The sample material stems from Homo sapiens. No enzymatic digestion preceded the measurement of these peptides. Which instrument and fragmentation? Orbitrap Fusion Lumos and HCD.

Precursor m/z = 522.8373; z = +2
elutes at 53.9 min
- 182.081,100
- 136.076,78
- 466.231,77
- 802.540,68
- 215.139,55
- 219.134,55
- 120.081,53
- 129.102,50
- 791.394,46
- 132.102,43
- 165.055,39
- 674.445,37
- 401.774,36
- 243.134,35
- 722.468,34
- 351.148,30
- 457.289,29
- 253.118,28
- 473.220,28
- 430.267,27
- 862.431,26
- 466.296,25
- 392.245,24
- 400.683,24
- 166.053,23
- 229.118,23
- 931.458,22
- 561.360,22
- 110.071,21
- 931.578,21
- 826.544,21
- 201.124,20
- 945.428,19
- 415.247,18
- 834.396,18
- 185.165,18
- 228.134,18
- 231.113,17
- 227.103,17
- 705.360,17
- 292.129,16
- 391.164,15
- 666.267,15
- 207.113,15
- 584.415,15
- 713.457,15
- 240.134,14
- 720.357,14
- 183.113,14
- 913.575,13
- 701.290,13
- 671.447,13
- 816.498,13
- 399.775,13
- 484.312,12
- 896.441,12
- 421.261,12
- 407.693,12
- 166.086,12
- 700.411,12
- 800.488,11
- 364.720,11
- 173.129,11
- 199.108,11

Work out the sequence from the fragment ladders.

The precursor ion at m/z 522.8373 carries charge 2+, so its neutral mass is 1043.660 Da.

Series: y; read from: C-terminus; start: water plus a proton (19.018):
y1 132.102: +113.084 = L/I
y2 219.134: +87.032 = S
y(n) 561.360: +342.226 = a stretch that the mass alone does not identify
y(n) 674.445: +113.085 = L/I
y(n) 802.540: +128.095 = K
y(n) 931.578: +129.038 = E
Gap from the last y ion to MH+: 113.09 = L/I

Reading from the N-terminal end, the b series starts at a proton (1.007):
b2 243.134: +242.127 = a gap (could be E + L/I, or K + N, in either order)
b4 484.312: +241.178 = a gap (could be K + L/I, in either order)
b6 713.457: +229.145 = a gap (could be K + T, in either order)
b7 826.544: +113.087 = L/I
b8 913.575: +87.031 = S
Going from the last b ion to the whole peptide (MH+ minus water): 113.08 = L/I

Result: LEKL[229.145]LSL, incomplete where a mass is shown. Leu and Ile weigh the same, so both are written L.

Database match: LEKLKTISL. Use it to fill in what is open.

229.145 Da is KT, whose residues add up to 229.143.
Its calculated mass is 1043.659 Da, and the precursor gives 1043.660.

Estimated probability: 99%
Labelled peaks: 132.102: y1 | 201.124: y2-H2O | 215.139: a2 | 219.134: y2 | 243.134: b2 | 401.774: y7++ | 430.267: int KTIS | 457.289: b8++ | 466.296: y8++ | 484.312: b4 | 561.360: y5 | 674.445: y6 | 713.457: b6 | 802.540: y7 | 826.544: b7 | 913.575: b8 | 931.578: y8
Probably co-isolated: FSDKELAAY [z=2] - 182.081: y1 | 253.118: y2 | 720.357: b6 | 791.394: b7 | 862.431: b8 | 896.441: y8